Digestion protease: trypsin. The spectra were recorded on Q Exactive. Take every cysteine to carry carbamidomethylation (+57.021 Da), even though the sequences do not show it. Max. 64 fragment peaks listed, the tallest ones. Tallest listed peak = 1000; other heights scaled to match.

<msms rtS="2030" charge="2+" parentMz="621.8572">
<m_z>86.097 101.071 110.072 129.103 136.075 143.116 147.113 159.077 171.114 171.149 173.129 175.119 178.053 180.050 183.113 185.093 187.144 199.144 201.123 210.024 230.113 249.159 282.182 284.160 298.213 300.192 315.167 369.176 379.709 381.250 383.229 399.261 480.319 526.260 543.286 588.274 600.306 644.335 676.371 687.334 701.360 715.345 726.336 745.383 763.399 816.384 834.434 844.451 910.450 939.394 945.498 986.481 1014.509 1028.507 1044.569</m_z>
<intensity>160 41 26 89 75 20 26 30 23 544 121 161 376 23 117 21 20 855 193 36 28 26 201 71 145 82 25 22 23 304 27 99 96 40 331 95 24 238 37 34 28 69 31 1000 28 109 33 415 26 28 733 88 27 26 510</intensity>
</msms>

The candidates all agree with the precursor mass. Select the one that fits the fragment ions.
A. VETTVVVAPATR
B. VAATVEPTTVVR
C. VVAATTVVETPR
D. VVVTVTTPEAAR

Option: D; peptide: VVVTVTTPEAAR.

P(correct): 99%
Peak annotations: a2 171.149 | internal-VT-CO 173.129 | y1 175.119 | internal-VT-H2O 183.113 | b2 199.144 | internal-VT 201.123 | internal-VVT-H2O 282.182 | b3 298.213 | internal-VVT 300.192 | internal-PEAA 369.176 | b4-H2O 381.250 | b4 399.261 | b5-H2O 480.319 | y5-NH3 526.260 | y5 543.286 | y6 644.335 | y7 745.383 | y8 844.451 | y9 945.498 | y10 1044.569